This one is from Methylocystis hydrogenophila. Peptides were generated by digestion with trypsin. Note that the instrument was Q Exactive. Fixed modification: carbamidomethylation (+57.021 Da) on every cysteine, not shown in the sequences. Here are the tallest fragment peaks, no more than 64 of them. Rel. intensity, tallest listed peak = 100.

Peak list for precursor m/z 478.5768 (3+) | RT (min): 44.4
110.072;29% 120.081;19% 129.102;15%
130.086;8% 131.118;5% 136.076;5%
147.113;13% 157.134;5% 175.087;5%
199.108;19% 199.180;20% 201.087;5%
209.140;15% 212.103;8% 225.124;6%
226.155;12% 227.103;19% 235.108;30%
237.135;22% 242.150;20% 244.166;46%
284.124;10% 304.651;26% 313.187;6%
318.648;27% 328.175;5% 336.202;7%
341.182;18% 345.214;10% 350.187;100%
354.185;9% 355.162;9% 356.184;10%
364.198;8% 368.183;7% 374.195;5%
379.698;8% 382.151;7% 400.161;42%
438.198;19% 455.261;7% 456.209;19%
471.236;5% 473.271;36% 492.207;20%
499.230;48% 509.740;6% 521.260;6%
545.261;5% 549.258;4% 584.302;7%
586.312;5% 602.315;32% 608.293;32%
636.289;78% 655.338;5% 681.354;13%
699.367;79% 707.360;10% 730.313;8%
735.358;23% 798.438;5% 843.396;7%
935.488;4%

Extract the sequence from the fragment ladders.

The neutral mass calculated from the precursor m/z 478.5768 and charge 3+ is 1432.709 Da.

y ions: C-terminus first, starting mass water plus a proton (19.018):
y1 147.113: +128.095 = K
y2 244.166: +97.053 = P
y3 345.214: +101.048 = T
y ion 473.271: +128.057 = a gap, perhaps Q, or A + G
y ion 602.315: +129.044 = E
y ion 699.367: +97.052 = P
y ion 798.438: +99.071 = V
y ion 935.488: +137.050 = H
Mass difference, last y ion to MH+: 498.23 = an unresolved gap

b ions: N-terminus first, starting mass one proton (1.007):
b ion 400.161: +399.154 = an unresolved gap
b ion 499.230: +99.069 = V
b ion 636.289: +137.059 = H
b ion 735.358: +99.069 = V

What the steps support is <399.154>VHVPE<128.057>TPK; they leave the rest open.

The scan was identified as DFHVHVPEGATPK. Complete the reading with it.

399.154 Da is DFH, whose residues add up to 399.154.
128.057 Da is GA, whose residues add up to 128.059.
Peptide mass: 1432.710 Da (calculated).

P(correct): 0.99
Ion assignments:
- 110.072: H immonium
- 120.081: F immonium
- 129.102: y1-H2O
- 130.086: y1-NH3
- 147.113: y1
- 199.108: internal-TP
- 209.140: internal-HV-CO
- 226.155: y2-H2O
- 227.103: internal-PE
- 235.108: a2
- 237.135: internal-HV
- 244.166: y2
- 284.124: internal-PEG
- 318.648: b5++
- 336.202: internal-VHV
- 341.182: y7-H2O++
- 345.214: y3
- 350.187: y7++
- 355.162: internal-PEGA
- 368.183: b6++
- 374.195: internal-HVH
- 382.151: b3-H2O
- 400.161: b3
- 455.261: y5-H2O
- 456.209: internal-PEGAT
- 471.236: a4
- 473.271: y5
- 499.230: b4
- 509.740: b9++
- 521.260: internal-FHVH
- 545.261: b10++
- 584.302: y6-H2O
- 586.312: y11++
- 602.315: y6
- 608.293: a5
- 636.289: b5
- 681.354: y7-H2O
- 699.367: y7
- 707.360: a6
- 735.358: b6
- 798.438: y8
- 935.488: y9